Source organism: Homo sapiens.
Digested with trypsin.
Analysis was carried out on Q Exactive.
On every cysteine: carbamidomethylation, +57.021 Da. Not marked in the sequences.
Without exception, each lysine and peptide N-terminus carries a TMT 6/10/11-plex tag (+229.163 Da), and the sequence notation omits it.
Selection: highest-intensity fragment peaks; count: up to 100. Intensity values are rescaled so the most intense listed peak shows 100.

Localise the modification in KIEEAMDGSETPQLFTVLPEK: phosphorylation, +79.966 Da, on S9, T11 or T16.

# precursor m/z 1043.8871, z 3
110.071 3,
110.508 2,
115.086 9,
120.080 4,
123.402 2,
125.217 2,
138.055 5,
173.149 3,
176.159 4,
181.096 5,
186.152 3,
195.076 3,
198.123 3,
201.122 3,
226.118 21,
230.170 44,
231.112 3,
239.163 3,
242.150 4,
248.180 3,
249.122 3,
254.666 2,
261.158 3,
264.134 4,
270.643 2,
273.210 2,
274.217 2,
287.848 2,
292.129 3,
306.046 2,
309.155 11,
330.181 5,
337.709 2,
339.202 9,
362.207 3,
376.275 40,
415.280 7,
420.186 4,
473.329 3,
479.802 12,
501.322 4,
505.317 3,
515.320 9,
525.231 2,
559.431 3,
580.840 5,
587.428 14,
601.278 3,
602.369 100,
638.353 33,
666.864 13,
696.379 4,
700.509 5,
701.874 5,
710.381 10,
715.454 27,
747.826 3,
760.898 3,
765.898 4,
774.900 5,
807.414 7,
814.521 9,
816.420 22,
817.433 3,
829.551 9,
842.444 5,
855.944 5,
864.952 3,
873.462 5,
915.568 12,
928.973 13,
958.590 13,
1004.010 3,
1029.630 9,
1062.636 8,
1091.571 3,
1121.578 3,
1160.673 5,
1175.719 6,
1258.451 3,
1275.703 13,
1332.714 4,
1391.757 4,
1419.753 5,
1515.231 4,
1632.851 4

Localization to T11 is in line with b9²⁺ at 710.381, b10²⁺ at 774.900 and y12²⁺ at 855.944; localization to S9 is not. A fit to y6 at 915.568, y7 at 1062.636 and y8 at 1175.719 is obtained with T11 and not with T16. The site is T11, that is, KIEEAMDGSET(ph)PQLFTVLPEK.

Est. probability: 99%
Identified fragments: imm. F at 120.080 | PQ-CO internal at 198.123 | TV internal at 201.122 | PQ internal at 226.118 | cleaved tag at 230.170 | FT-H2O internal at 231.112 | QL internal at 242.150 | FT internal at 249.122 | LF internal at 261.158 | PQL internal at 339.202 | LFT internal at 362.207 | y1 at 376.275 | b3²⁺ at 415.280 | b4²⁺ at 479.802 | y2 at 505.317 | b5²⁺ at 515.320 | a1 at 559.431 | b6²⁺ at 580.840 | b1 at 587.428 | y3 at 602.369 | b7²⁺ at 638.353 | b8²⁺ at 666.864 | b2 at 700.509 | b9²⁺ at 710.381 | y4 at 715.454 | b10-H2O²⁺ at 765.898 | b10²⁺ at 774.900 | y5 at 814.521 | b11-H3PO4²⁺ at 816.420 | b3 at 829.551 | y12²⁺ at 855.944 | b12-H3PO4²⁺ at 864.952 | y6 at 915.568 | b13-H3PO4²⁺ at 928.973 | b4 at 958.590 | b5 at 1029.630 | y7 at 1062.636 | b6 at 1160.673 | y8 at 1175.719 | b7 at 1275.703 | b8 at 1332.714 | a9 at 1391.757 | b9 at 1419.753